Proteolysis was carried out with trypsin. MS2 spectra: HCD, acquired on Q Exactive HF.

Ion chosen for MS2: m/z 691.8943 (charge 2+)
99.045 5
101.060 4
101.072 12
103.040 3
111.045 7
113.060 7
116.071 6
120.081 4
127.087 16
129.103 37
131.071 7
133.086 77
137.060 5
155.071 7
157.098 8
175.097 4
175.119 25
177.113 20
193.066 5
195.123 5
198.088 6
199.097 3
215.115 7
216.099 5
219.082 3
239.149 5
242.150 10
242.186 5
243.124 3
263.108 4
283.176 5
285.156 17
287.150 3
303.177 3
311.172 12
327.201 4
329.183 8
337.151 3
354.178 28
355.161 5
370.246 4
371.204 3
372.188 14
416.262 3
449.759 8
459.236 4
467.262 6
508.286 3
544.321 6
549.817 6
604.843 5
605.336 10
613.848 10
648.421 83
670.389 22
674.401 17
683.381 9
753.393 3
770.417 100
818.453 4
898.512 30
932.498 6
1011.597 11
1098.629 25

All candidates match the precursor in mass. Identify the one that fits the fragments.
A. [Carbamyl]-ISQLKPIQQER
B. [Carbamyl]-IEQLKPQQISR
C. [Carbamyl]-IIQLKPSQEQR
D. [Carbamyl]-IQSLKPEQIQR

Option D.

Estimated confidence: highly likely
Ion assignments:
101.072	imm(Q)
129.103	a1
157.098	b1
175.119	y1
198.088	QS-H2O internal
216.099	QS internal
242.150	QI internal
242.186	LK internal
285.156	b2
303.177	y2
311.172	QSL-H2O internal
329.183	QSL internal
354.178	b3-H2O
355.161	b3-NH3
372.188	b3
416.262	y3
449.759	y7²⁺
467.262	b4-H2O
544.321	y4
549.817	y9²⁺
604.843	b10²⁺
605.336	y10-NH3²⁺
613.848	y10²⁺
683.381	p-NH3²⁺
753.393	y6-NH3
770.417	y6
898.512	y7
1011.597	y8
1098.629	y9